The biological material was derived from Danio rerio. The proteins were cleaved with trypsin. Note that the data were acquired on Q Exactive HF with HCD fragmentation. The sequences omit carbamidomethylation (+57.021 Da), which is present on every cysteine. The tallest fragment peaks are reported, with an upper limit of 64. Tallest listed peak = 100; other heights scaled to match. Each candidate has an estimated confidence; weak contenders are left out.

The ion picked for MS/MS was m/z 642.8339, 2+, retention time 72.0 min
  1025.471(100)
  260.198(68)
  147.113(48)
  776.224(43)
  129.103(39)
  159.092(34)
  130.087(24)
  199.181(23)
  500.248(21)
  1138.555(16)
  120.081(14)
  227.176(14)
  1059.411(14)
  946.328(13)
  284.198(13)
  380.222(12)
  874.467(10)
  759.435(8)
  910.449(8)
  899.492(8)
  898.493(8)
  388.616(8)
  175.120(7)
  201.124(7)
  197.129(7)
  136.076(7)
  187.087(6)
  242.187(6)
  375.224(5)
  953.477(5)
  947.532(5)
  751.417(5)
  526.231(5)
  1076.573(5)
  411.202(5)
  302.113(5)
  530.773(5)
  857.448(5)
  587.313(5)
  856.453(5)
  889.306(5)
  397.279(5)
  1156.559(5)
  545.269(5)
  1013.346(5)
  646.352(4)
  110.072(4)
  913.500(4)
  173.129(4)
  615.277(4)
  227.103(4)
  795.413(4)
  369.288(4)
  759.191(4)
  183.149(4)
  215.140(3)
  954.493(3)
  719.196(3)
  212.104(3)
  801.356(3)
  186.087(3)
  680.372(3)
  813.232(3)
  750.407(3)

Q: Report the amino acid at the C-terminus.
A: Lysine, K.

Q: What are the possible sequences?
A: (-17.03)-QLWDLRDDLK
Assignment confidence: 0.99

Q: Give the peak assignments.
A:
b8	1025.471
y2	260.198
y1	147.113
y1-H2O	129.103
immonium W	159.092
y1-NH3	130.087
internal DLRD	500.248
b9	1138.555
y6(2+)	380.222
y7	874.467
y6	759.435
b7	910.449
a2	197.129
y2-H2O	242.187
y3	375.224
b4	526.231
b3	411.202
internal WD	302.113
y8(2+)	530.773
y9(2+)	587.313
y7-H2O	856.453
y5	646.352
b6	795.413